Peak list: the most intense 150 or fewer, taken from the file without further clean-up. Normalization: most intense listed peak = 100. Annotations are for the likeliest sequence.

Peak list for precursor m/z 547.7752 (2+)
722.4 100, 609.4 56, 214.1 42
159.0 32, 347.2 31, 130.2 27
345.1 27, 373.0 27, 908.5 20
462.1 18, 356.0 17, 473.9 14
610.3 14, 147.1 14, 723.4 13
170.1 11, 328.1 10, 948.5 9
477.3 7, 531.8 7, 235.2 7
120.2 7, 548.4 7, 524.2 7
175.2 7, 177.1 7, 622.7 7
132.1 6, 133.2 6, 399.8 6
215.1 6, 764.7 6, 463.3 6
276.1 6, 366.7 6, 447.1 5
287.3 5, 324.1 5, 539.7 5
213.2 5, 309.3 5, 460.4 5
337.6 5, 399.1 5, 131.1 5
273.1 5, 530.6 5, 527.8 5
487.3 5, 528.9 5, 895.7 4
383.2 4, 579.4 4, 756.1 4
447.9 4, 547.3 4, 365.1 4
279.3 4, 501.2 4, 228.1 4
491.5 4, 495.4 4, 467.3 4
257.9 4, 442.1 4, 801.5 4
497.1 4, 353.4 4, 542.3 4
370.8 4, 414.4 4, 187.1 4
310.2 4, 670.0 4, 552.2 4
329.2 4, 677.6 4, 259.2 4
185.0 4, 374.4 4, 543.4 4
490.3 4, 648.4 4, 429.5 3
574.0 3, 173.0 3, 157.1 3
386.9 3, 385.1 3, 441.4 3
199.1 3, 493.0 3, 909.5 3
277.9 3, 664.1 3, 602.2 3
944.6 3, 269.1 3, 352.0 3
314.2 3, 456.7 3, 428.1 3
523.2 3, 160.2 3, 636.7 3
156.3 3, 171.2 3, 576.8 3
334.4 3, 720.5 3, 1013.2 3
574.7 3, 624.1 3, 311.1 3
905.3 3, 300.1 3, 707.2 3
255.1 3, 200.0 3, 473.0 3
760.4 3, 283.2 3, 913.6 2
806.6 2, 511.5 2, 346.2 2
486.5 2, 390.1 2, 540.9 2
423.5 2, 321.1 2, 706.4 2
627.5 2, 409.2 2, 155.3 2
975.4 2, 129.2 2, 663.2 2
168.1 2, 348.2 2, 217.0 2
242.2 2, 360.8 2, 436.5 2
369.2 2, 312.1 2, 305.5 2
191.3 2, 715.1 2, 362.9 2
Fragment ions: y1 +R (175.2); y2 +T (276.1); y3 +A (347.2); y4 +D (462.1); y5 +F (609.4); y6 +L (722.4); y7 +W (908.5); b2 +WW (373.0); a2 (345.1); imm(F) (120.2); y4 iso1 (463.3); y5 iso1 (610.3); y6 iso1 (723.4); y7 iso1 (909.5)
Possible identities:
#1 WWLFDATR	0.99
Chemical formula: C54H71N13O12 | Precursor mass error: +1.2 ppm | Explained intensity: 34% | Observed mass: 1093.536 Da | Residues whose order the peaks leave open: none

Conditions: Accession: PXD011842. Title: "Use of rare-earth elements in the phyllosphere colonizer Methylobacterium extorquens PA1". The sample was sourced from Methylorubrum extorquens PA1. Experimental condition: strain: PA1; material: bacterial cells; setting: in planta (Arabidopsis thaliana phyllosphere). The sample was digested using trypsin. Instrument: Orbitrap Fusion; fragmentation: HCD. Low-resolution MS/MS; allow 0.5 m/z on fragment masses.